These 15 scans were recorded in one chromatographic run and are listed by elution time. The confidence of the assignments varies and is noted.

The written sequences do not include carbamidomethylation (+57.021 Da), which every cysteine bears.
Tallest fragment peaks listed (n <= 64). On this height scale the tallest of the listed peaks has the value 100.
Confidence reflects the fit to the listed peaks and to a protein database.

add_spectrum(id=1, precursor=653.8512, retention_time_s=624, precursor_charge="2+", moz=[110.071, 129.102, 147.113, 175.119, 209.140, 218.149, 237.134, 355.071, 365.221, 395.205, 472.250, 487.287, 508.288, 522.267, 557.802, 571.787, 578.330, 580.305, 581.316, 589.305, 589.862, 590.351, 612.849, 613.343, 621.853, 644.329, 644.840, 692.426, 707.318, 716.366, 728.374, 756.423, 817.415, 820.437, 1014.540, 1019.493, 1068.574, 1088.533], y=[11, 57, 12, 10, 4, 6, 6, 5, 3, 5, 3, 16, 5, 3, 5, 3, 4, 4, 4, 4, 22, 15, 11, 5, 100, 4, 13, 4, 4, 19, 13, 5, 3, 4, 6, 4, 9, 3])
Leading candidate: KYGTKPEHFAK picked at isotope +1
Est. probability: 99%
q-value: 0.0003; Stretches of unproven order: G3-K5, P6-H8
Interpreted peaks:
| m/z | ion |
|---|---|
| 147.113 | y1 |
| 218.149 | y2 |
| 365.221 | y3 |
| 728.374 | y6 |
| 1014.540 | y9 |
| 589.305 | y10++ |
| 578.330 | b5 |
| 1088.533 | b9 |
| 580.305 | b10++ |
| 129.102 | y1-H2O |
| 571.787 | b10-NH3++ |
| 644.840 | p-NH3++ |
| 110.071 | immonium H |

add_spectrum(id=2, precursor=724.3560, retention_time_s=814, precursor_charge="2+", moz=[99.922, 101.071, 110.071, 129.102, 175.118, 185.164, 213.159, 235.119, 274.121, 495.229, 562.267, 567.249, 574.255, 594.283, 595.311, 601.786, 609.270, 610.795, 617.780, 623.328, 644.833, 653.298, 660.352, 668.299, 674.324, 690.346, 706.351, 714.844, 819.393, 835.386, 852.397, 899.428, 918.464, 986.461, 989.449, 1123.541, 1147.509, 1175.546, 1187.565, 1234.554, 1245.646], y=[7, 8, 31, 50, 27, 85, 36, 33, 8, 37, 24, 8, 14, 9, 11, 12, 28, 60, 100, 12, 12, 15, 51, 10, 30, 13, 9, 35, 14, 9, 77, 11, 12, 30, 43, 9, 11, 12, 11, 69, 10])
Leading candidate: VISGTHQANNSYR picked at isotope +1
Est. probability: 99%
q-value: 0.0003; Stretches of unproven order: G4-T5, Q7-A8, N9-Y12
Interpreted peaks:
| m/z | ion |
|---|---|
| 175.118 | y1 |
| 653.298 | y5 |
| 852.397 | y7 |
| 989.449 | y8 |
| 495.229 | y8++ |
| 1147.509 | y10 |
| 574.255 | y10++ |
| 1234.554 | y11 |
| 617.780 | y11++ |
| 674.324 | y12++ |
| 213.159 | b2 |
| 595.311 | b6 |
| 609.270 | y11-NH3++ |
| 706.351 | b7-NH3 |
| 185.164 | a2 |
| 714.844 | p-H2O++ |
| 101.071 | immonium Q |
| 110.071 | immonium H |

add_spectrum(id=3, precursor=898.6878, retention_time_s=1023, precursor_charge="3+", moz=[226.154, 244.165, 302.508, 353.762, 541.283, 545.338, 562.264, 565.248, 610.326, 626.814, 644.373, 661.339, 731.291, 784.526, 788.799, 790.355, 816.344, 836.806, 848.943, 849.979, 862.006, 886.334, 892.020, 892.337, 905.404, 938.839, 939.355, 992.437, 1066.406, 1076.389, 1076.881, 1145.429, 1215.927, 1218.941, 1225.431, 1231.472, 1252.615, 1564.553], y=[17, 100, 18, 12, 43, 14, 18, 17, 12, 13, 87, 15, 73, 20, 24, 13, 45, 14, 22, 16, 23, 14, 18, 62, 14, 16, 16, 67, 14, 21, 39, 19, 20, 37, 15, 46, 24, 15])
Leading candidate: KQFHCDGQDDCGDHSDEVGCTPK picked at isotope +2
Est. probability: 85%
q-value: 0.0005; Stretches of unproven order: K1-H4, C5-D6, G7-D9, C11-D13, D16-E17, G19-T21, P22-K23
Interpreted peaks:
| m/z | ion |
|---|---|
| 244.165 | y2 |
| 562.264 | y5 |
| 661.339 | y6 |
| 905.404 | y8 |
| 992.437 | y9 |
| 565.248 | y10++ |
| 731.291 | y13++ |
| 788.799 | y14++ |
| 938.839 | y17++ |
| 1076.389 | y19++ |
| 541.283 | b4 |
| 816.344 | b6 |
| 1231.472 | b10 |
| 226.154 | y2-H2O |
| 1215.927 | b21-H2O++ |
| 892.020 | p-H2O+++ |
| 892.337 | p-NH3+++ |
| 1076.881 | y19++ isotope |

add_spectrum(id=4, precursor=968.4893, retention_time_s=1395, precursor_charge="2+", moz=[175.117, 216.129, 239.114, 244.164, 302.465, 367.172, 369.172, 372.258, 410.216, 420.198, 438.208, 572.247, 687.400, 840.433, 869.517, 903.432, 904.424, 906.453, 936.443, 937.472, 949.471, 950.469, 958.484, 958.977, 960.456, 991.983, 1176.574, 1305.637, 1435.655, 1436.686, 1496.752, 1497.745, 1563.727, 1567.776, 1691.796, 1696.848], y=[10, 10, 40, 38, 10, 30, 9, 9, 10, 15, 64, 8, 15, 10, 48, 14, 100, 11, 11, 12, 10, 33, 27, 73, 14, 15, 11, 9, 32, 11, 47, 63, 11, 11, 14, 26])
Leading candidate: HTGAAPQAELEAEEQKPK picked at isotope +2
Est. probability: 90%
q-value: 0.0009; Stretches of unproven order: H1-T2, G3-A4, P6-L10, E11-A12, E13-Q15, P17-K18
Interpreted peaks:
| m/z | ion |
|---|---|
| 244.164 | y2 |
| 372.258 | y3 |
| 958.484 | y8 |
| 1496.752 | y13 |
| 1567.776 | y14 |
| 239.114 | b2 |
| 367.172 | b4 |
| 438.208 | b5 |
| 1176.574 | b12 |
| 420.198 | b5-H2O |
| 410.216 | a5 |
| 958.977 | p-NH3++ |
| 1497.745 | y13 isotope |

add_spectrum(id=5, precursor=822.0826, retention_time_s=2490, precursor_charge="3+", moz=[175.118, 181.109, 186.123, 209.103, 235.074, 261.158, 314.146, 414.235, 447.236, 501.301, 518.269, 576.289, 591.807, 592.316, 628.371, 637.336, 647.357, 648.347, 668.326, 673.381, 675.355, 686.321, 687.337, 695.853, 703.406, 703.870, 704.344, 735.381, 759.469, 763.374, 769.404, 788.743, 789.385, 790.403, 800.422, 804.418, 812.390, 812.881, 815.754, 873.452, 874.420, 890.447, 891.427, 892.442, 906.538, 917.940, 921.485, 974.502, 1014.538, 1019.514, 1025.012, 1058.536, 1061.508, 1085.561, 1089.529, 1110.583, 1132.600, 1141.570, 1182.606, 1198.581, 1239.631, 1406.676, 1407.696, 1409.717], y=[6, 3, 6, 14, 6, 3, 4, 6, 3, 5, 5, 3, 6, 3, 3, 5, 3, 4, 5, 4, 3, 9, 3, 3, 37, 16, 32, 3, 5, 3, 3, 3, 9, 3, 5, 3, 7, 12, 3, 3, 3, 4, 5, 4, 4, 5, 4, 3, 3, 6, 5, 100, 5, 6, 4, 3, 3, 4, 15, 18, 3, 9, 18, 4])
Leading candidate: VGKETINSSDDALLKQDM[Oxidation]PGSLK picked at isotope +2
Est. probability: 98%
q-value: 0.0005; Stretches of unproven order: V1-K3, N7-L13, P19-G20, S21-K23
Interpreted peaks:
| m/z | ion |
|---|---|
| 501.301 | y5 |
| 648.347 | y6 |
| 763.374 | y7 |
| 891.427 | y8 |
| 1019.514 | y9 |
| 1132.600 | y10 |
| 917.940 | y17++ |
| 974.502 | y18++ |
| 1025.012 | y19++ |
| 1089.529 | y20++ |
| 414.235 | b4 |
| 628.371 | b6 |
| 1058.536 | b20++ |
| 815.754 | p-NH3+++ |

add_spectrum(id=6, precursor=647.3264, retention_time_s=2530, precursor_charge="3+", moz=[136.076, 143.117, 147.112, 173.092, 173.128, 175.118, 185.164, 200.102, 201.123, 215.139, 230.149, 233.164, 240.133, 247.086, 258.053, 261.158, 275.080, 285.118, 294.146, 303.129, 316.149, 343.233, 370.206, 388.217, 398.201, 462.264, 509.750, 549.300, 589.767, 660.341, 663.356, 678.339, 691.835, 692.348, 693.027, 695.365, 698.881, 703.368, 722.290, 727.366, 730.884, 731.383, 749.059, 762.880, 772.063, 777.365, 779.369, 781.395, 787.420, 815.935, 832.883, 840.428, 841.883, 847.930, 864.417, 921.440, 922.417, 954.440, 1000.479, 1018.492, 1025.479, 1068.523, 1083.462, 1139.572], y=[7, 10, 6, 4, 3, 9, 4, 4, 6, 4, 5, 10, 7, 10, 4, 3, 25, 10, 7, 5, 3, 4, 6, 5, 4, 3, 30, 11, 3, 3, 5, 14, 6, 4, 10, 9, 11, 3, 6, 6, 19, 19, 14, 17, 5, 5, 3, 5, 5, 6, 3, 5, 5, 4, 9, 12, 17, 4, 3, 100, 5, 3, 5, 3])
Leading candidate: SGTGIAAM[Oxidation]SVMRPELIM[Dioxidation]K
Est. probability: 15%
Competing matches: SGTGIAAM[Oxidation]SVM[Dioxidation]RPELIMK - 15%; SGTGIAAMSVM[Oxidation]RPELIM[Dioxidation]K - 10%
Localization is not certain.
Interpreted peaks (top candidate):
| m/z | ion |
|---|---|
| 147.112 | y1 |
| 691.835 | y11++ |
| 727.366 | y12++ |
| 762.880 | y13++ |
| 847.930 | y15++ |
| 303.129 | b4 |
| 695.365 | y12-CH4SO++ |
| 730.884 | y13-CH4SO++ |
| 815.935 | y15-CH4SO++ |
| 285.118 | b4-H2O |
| 398.201 | b5-H2O |
| 731.383 | y13-CH4SO++ isotope |

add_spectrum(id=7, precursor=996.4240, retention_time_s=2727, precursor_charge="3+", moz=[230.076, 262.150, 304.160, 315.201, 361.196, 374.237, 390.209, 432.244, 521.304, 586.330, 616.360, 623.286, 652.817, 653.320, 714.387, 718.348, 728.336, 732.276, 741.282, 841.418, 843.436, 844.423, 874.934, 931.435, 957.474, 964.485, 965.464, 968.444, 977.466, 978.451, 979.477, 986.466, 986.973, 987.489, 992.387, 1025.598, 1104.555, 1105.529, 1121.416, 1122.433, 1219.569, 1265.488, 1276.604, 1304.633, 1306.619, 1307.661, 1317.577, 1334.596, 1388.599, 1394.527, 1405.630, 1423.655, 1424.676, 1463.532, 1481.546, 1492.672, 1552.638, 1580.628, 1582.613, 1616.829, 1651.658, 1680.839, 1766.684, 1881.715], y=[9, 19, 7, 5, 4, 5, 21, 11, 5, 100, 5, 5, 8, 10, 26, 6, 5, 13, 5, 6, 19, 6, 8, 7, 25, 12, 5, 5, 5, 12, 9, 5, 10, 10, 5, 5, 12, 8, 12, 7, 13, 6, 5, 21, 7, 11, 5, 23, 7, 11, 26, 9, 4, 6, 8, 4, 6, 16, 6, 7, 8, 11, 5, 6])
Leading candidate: DNSSDTDRTEGSESVADDFNEQPVQSR picked at isotope +2
Est. probability: 99%
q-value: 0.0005; Stretches of unproven order: D1-N2, S3-T9, E10-S12, P23-V24, S26-R27
Interpreted peaks:
| m/z | ion |
|---|---|
| 262.150 | y2 |
| 390.209 | y3 |
| 586.330 | y5 |
| 714.387 | y6 |
| 843.436 | y7 |
| 957.474 | y8 |
| 1219.569 | y10 |
| 1334.596 | y11 |
| 1405.630 | y12 |
| 230.076 | b2 |
| 992.387 | b9 |
| 1265.488 | b12 |
| 1394.527 | b13 |
| 1481.546 | b14 |
| 741.282 | b14++ |
| 1580.628 | b15 |
| 1651.658 | b16 |
| 1766.684 | b17 |
| 1881.715 | b18 |
| 1317.577 | y11-NH3 |
| 1388.599 | y12-NH3 |
| 732.276 | b14-H2O++ |
| 1552.638 | a15 |

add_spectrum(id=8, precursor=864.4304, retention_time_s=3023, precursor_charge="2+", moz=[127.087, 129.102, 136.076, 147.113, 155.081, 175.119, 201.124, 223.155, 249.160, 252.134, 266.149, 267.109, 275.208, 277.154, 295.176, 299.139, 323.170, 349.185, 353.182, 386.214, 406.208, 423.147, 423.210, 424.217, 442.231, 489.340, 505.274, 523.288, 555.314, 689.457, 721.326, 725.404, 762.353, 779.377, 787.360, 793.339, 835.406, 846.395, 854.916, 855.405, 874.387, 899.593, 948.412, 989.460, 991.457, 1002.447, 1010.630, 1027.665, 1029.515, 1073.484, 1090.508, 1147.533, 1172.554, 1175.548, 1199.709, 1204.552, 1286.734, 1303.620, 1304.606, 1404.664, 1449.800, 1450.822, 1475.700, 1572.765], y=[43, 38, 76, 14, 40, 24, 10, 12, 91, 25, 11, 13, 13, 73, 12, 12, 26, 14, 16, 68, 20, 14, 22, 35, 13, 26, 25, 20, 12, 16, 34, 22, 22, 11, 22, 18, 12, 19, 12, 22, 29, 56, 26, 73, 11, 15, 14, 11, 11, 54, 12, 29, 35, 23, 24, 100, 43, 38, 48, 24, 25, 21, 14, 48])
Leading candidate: GPPATVGGTPVGTCWNR picked at isotope +1
Est. probability: 90%
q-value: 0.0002; Stretches of unproven order: P10-V11, G12-N16
Interpreted peaks:
| m/z | ion |
|---|---|
| 175.119 | y1 |
| 793.339 | y6 |
| 989.460 | y8 |
| 1090.508 | y9 |
| 1147.533 | y10 |
| 1204.552 | y11 |
| 1303.620 | y12 |
| 1404.664 | y13 |
| 1475.700 | y14 |
| 1572.765 | y15 |
| 835.406 | y16++ |
| 155.081 | b2 |
| 252.134 | b3 |
| 323.170 | b4 |
| 424.217 | b5 |
| 523.288 | b6 |
| 1073.484 | y9-NH3 |
| 406.208 | b5-H2O |
| 505.274 | b6-H2O |
| 127.087 | a2 |
| 295.176 | a4 |
| 854.916 | p-H2O++ |
| 855.405 | p-NH3++ |
| 201.124 | int. TV |
| 266.149 | int. PPA |

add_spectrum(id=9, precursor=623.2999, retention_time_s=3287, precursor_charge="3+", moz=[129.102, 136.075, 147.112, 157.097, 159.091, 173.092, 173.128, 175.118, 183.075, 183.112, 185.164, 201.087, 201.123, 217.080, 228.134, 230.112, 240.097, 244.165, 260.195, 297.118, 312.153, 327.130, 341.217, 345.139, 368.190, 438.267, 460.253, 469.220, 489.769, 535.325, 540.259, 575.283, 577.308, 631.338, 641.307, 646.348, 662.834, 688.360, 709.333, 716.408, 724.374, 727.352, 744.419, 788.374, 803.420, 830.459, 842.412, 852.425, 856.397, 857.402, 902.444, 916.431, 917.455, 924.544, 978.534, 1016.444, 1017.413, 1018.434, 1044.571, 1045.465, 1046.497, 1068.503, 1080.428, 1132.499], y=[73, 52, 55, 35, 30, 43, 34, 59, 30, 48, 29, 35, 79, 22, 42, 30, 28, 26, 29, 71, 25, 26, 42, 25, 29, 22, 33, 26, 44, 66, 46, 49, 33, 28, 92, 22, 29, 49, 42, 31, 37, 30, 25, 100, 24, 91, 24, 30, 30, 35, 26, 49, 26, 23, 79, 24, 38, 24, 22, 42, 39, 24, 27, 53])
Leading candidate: SPTQ[Deamidated]ESAGMPHLEVLDR
Est. probability: 75%
Competing matches: SPTQESAGMPHLEVLDR picked at isotope +1 - 5%
A deamidated peptide is hard to tell from a heavier isotope of the unmodified one.
Interpreted peaks (top candidate):
| m/z | ion |
|---|---|
| 175.118 | y1 |
| 631.338 | y5 |
| 744.419 | y6 |
| 978.534 | y8 |
| 489.769 | y8++ |
| 662.834 | y12++ |
| 727.352 | y13++ |
| 575.283 | y10-NH3++ |
| 157.097 | a2 |

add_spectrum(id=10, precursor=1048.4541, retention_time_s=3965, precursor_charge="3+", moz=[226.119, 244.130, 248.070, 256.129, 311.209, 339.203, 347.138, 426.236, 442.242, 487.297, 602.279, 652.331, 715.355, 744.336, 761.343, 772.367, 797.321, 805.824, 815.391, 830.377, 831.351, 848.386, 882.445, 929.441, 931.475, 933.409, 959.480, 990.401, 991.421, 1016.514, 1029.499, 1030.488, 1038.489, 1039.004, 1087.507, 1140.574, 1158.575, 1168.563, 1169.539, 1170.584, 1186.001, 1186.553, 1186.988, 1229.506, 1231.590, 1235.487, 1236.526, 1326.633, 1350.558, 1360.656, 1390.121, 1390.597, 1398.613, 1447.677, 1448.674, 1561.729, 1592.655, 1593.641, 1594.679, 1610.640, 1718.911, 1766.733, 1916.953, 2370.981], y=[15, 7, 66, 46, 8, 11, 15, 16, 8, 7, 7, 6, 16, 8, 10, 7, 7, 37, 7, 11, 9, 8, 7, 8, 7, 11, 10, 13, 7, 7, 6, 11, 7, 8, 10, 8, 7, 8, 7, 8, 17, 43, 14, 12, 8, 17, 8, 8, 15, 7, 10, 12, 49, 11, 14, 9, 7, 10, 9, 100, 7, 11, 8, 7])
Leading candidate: SCVPGALSPEYNTGVPYDNMCDLCHGTK picked at isotope +1
Est. probability: 90%
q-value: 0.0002; Stretches of unproven order: S1-C2, P4-L7, P9-Y11, N12-T13, G14-V15, P16-D18, N19-M20, H25-K28
Interpreted peaks:
| m/z | ion |
|---|---|
| 442.242 | y4 |
| 602.279 | y5 |
| 715.355 | y6 |
| 830.377 | y7 |
| 990.401 | y8 |
| 1235.487 | y10 |
| 1610.640 | y13 |
| 805.824 | y13++ |
| 1766.733 | y15 |
| 991.421 | y17++ |
| 2370.981 | y20 |
| 1186.001 | y20++ |
| 1229.506 | y21++ |
| 1398.613 | y25++ |
| 248.070 | b2 |
| 347.138 | b3 |
| 772.367 | b8 |
| 797.321 | y13-NH3++ |
| 226.119 | int. PGA |
| 339.203 | int. PGAL |
| 426.236 | int. PGALS |

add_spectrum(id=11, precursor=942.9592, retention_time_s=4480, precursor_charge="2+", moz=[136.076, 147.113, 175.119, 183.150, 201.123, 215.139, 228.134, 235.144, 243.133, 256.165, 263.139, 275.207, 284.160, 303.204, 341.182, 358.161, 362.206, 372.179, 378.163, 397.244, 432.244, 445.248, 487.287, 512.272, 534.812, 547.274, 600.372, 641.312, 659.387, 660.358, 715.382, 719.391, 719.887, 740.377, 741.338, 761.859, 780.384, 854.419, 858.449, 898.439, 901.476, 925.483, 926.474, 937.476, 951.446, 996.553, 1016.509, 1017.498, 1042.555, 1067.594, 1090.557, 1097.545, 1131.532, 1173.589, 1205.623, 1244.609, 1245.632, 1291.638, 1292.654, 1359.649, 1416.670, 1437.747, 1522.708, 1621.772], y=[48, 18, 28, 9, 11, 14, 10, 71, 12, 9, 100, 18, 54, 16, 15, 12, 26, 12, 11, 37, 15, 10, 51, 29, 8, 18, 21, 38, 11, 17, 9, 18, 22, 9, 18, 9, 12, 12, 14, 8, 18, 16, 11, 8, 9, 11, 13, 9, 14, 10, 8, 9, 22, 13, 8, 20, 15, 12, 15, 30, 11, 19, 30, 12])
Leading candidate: VYVYDLDDWDLPDKK picked at isotope +1
Est. probability: 99%
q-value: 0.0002; Stretches of unproven order: V1-Y2, W9-D10, P12-D13
Interpreted peaks:
| m/z | ion |
|---|---|
| 147.113 | y1 |
| 275.207 | y2 |
| 487.287 | y4 |
| 600.372 | y5 |
| 901.476 | y7 |
| 1016.509 | y8 |
| 1131.532 | y9 |
| 1244.609 | y10 |
| 1359.649 | y11 |
| 1522.708 | y12 |
| 761.859 | y12++ |
| 1621.772 | y13 |
| 263.139 | b2 |
| 362.206 | b3 |
| 235.144 | a2 |
| 341.182 | int. PDK |
| 378.163 | int. VYD |
| 136.076 | immonium Y |

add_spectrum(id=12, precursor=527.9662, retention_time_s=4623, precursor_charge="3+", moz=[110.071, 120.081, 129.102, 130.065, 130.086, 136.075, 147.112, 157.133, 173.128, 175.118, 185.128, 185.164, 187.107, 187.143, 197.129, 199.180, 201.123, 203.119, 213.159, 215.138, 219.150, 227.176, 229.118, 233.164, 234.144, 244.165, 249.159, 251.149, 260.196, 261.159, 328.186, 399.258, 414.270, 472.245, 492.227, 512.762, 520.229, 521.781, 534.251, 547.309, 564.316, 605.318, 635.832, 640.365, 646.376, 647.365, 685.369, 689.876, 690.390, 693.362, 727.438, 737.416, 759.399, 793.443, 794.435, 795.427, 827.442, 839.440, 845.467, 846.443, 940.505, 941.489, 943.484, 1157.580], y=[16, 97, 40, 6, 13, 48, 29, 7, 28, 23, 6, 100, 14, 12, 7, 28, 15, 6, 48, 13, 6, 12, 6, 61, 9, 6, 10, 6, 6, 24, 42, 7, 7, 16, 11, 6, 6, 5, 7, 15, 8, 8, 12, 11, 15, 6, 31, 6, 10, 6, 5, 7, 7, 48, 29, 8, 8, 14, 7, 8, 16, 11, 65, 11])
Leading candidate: none found

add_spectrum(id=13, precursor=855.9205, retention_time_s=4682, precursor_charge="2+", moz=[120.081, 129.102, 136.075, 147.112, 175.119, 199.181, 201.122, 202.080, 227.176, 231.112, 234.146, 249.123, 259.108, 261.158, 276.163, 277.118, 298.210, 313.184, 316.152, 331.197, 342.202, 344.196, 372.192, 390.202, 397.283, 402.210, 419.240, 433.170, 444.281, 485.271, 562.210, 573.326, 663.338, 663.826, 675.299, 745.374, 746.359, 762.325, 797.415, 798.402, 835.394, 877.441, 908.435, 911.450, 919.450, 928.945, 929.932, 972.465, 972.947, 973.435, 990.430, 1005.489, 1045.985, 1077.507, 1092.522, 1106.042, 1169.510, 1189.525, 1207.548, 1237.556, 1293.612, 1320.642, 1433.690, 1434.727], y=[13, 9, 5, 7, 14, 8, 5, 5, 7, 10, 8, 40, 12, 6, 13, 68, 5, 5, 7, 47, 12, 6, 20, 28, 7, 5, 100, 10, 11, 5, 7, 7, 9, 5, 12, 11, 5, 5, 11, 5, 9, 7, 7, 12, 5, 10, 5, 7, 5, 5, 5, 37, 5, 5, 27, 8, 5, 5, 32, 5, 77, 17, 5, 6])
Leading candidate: EFLLDSPYGDELPSK picked at isotope +1
Est. probability: 99%
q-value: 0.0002; Stretches of unproven order: E1-F2, G9-D10
Interpreted peaks:
| m/z | ion |
|---|---|
| 147.112 | y1 |
| 234.146 | y2 |
| 331.197 | y3 |
| 444.281 | y4 |
| 573.326 | y5 |
| 745.374 | y7 |
| 908.435 | y8 |
| 1005.489 | y9 |
| 1092.522 | y10 |
| 1207.548 | y11 |
| 1320.642 | y12 |
| 277.118 | b2 |
| 390.202 | b3 |
| 129.102 | y1-H2O |
| 313.184 | y3-H2O |
| 259.108 | b2-H2O |
| 372.192 | b3-H2O |
| 485.271 | b4-H2O |
| 249.123 | a2 |
| 199.181 | int. LL-CO |
| 227.176 | int. LL |
| 261.158 | int. FL |
| 316.152 | int. LDS |
| 342.202 | int. LLD |
| 433.170 | int. PYGD |
| 675.299 | int. PYGDEL |
| 120.081 | immonium F |
| 136.075 | immonium Y |

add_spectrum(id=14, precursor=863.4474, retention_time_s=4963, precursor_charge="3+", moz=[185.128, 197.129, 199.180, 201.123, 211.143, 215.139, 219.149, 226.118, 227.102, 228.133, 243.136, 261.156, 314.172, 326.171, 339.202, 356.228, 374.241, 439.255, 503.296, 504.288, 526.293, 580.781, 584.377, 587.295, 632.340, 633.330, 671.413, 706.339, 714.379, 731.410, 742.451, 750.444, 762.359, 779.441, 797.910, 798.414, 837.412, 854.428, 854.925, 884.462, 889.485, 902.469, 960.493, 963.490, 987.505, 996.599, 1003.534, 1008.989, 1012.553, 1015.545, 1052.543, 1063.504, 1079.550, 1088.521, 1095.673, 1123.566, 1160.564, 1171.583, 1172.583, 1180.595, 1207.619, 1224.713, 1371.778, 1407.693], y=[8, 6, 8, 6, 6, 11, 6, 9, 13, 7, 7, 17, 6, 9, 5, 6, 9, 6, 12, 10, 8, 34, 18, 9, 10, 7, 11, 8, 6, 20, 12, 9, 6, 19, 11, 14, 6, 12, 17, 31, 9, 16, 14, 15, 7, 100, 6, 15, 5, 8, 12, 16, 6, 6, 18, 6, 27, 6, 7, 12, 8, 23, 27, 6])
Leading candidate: LGTAFTDPVIATGYGAYM[Oxidation]ASPLLNK picked at isotope +1
Est. probability: 98%
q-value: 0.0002; Stretches of unproven order: L1-D7, P8-V9, A11-Y14, P21-L22, N24-K25
Interpreted peaks:
| m/z | ion |
|---|---|
| 261.156 | y2 |
| 374.241 | y3 |
| 584.377 | y5 |
| 671.413 | y6 |
| 742.451 | y7 |
| 889.485 | y8 |
| 1052.543 | y9 |
| 1123.566 | y10 |
| 1180.595 | y11 |
| 706.339 | b7 |
| 902.469 | b9 |
| 1015.545 | b10 |
| 1407.693 | b14 |
| 356.228 | y3-H2O |
| 884.462 | b9-H2O |

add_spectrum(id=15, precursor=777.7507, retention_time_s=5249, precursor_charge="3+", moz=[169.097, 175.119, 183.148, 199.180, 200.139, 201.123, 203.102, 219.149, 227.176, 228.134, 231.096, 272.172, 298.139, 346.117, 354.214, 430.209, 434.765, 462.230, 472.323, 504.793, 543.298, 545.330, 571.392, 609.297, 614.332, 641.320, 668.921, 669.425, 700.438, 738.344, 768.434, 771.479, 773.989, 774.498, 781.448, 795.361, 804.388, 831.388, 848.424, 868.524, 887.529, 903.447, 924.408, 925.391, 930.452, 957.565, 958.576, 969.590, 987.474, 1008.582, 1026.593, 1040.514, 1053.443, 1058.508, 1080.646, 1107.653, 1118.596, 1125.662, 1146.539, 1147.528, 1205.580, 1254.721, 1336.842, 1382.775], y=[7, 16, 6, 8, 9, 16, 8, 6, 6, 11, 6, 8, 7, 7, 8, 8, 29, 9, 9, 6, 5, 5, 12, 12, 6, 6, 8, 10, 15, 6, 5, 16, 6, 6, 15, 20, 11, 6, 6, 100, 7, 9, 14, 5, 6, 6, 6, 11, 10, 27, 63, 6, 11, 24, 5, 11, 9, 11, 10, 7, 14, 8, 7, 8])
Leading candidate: AGLGMLAGCVGAFVGTPAEVALIR picked at isotope +1
Est. probability: 99%
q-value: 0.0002; Stretches of unproven order: A1-M5, G8-C9, G15-T16, P17-A18, A21-I23
Interpreted peaks:
| m/z | ion |
|---|---|
| 175.119 | y1 |
| 472.323 | y4 |
| 571.392 | y5 |
| 700.438 | y6 |
| 868.524 | y8 |
| 434.765 | y8++ |
| 1026.593 | y10 |
| 1125.662 | y11 |
| 430.209 | b5 |
| 543.298 | b6 |
| 614.332 | b7 |
| 831.388 | b9 |
| 930.452 | b10 |
| 987.474 | b11 |
| 1058.508 | b12 |
| 1205.580 | b13 |
| 1008.582 | y10-H2O |
| 504.793 | y10-H2O++ |
| 1107.653 | y11-H2O |
| 1254.721 | y12-H2O |
| 1382.775 | y14-H2O |
| 169.097 | int. PA |
| 199.180 | int. LI-CO |
| 227.176 | int. LI |
| 228.134 | int. GLG |
| 298.139 | int. PAE |

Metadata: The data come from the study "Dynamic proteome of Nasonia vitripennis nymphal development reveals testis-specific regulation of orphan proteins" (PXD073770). The sample material stems from Nasonia vitripennis. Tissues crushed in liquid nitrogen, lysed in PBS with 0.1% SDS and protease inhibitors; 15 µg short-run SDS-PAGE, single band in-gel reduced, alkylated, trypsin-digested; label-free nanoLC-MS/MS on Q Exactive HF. Digestion of the proteins employed trypsin. Run on Q Exactive HF.